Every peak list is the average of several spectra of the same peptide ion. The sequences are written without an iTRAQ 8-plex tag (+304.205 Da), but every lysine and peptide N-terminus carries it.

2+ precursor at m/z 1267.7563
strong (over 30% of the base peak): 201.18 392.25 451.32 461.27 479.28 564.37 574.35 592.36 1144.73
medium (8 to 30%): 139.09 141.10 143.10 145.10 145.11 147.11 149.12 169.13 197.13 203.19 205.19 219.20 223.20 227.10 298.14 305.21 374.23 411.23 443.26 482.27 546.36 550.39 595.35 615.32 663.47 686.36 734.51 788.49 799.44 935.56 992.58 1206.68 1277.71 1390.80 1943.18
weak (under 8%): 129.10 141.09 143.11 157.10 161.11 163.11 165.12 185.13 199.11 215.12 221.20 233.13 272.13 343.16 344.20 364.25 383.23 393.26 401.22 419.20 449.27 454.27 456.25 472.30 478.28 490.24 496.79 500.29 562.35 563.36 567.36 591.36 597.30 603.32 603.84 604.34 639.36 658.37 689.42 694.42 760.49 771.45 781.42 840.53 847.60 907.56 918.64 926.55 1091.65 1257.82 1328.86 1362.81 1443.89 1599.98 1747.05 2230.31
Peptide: SSIPVFGVDALPEALALVK, probability 99%
Modifications: only the fixed ones; Formula: C104[13C]14H196N26[15N]2O32; Monoisotopic mass: 2533.4981 Da; Bonds covered: 17 of 18; Protein's organism: Escherichia coli
Ion assignments: 129.10 GV-CO internal, 157.10 GV internal, 169.13 PV-CO internal, 185.13 AL internal, 197.13 PV internal, 199.11 PE-CO internal, 227.10 PE internal, 272.13 GVD internal, 298.14 PEA internal, 305.21 tag ion, 343.16 GVDA internal, 344.20 PVF internal, 364.25 a1, 392.25 b1, 401.22 PVFG internal, 411.23 ALPE internal, 419.20 FGVD internal, 451.32 y1, 461.27 b2-H2O, 479.28 b2, 482.27 PEALA internal, 500.29 PVFGV internal, 550.39 y2, 564.37 a3, 574.35 b3-H2O, 592.36 b3, 595.35 PEALAL internal, 615.32 PVFGVD internal, 663.47 y3, 689.42 b4, 734.51 y4, 760.49 a5, 788.49 b5, 847.60 y5, 907.56 a6, 918.64 y6, 935.56 b6, 992.58 b7, 1091.65 b8, 1144.73 y8, 1206.68 b9, 1257.82 y9, 1277.71 b10, 1328.86 y10, 1362.81 a11, 1390.80 b11, 1443.89 y11, 1599.98 y13, 1747.05 y14, 1943.18 y16

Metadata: The sample was obtained from Escherichia coli. Fragmentation by HCD.